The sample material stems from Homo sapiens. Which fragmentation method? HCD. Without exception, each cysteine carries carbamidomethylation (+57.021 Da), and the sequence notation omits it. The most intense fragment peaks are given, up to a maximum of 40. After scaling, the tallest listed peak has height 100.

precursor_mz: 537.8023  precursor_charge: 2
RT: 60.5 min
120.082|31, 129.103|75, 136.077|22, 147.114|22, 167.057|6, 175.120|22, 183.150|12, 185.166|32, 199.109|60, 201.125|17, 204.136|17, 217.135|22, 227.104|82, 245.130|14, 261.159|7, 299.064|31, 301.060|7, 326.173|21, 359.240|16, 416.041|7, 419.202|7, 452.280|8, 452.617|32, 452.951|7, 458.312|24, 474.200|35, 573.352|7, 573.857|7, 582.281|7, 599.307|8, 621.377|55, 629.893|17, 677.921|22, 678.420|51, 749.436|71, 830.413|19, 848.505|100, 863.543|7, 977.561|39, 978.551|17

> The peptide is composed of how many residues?
A total of 9 residues.

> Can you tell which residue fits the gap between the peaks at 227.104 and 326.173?
The residue matching the gap of 99.069 is valine (V), residue mass 99.068.

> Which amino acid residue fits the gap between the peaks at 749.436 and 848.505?
Observed difference: 99.069. Matching residue: valine (V). Residue mass: 99.068.

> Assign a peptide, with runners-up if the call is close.
PEVQYVALR
Confidence in the match: almost certain, 99%

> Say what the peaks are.
- y7+, 848.51
- b2+, 227.10
- y6+, 749.44
- a2+, 199.11
- y5+, 621.38
- y4+, 458.31
- Imm-Y, 136.08
- y1+, 175.12
- b3+, 326.17
- y3+, 359.24